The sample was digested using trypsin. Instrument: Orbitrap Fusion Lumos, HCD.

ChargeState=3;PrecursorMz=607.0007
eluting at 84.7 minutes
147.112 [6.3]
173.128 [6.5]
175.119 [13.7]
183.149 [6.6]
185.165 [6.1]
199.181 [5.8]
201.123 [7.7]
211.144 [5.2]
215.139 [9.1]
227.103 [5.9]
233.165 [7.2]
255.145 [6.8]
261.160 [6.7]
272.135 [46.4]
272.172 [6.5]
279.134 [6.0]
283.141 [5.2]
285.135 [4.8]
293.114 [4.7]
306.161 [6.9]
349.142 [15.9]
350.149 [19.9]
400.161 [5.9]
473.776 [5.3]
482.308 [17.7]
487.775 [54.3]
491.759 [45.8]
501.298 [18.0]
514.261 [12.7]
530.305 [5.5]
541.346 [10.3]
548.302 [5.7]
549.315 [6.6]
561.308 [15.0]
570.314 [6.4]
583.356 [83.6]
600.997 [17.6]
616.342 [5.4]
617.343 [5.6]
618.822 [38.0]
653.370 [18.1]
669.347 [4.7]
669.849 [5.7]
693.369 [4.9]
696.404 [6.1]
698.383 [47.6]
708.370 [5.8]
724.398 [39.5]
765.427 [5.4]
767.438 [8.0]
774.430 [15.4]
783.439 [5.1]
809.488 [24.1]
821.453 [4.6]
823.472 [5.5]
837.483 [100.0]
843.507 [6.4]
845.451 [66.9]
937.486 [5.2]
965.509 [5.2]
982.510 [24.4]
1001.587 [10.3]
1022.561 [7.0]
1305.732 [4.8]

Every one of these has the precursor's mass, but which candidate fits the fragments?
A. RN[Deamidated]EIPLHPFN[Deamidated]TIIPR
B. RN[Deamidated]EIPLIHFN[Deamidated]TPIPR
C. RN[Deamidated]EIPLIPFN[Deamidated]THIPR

Answer: B, RN[Deamidated]EIPLIHFN[Deamidated]TPIPR.

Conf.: 0.99
Ions assigned: 175.119 -> y1, 183.149 -> internal-IP-CO, 211.144 -> internal-IP, 255.145 -> y2-NH3, 272.135 -> b2, 272.172 -> y2, 285.135 -> internal-HF, 306.161 -> b5^2+, 400.161 -> internal-HFN[Deamidated], 482.308 -> y4, 487.775 -> b8^2+, 491.759 -> y8^2+, 514.261 -> b4, 548.302 -> y9^2+, 561.308 -> b9^2+, 583.356 -> y5, 600.997 -> precursor-H2O^3+, 618.822 -> b10^2+, 653.370 -> y11^2+, 669.347 -> b11^2+, 669.849 -> b11^2+ iso1, 696.404 -> a6, 698.383 -> y6, 724.398 -> b6, 765.427 -> y13-H2O^2+, 809.488 -> a7, 837.483 -> b7, 845.451 -> y7, 982.510 -> y8, 1305.732 -> y11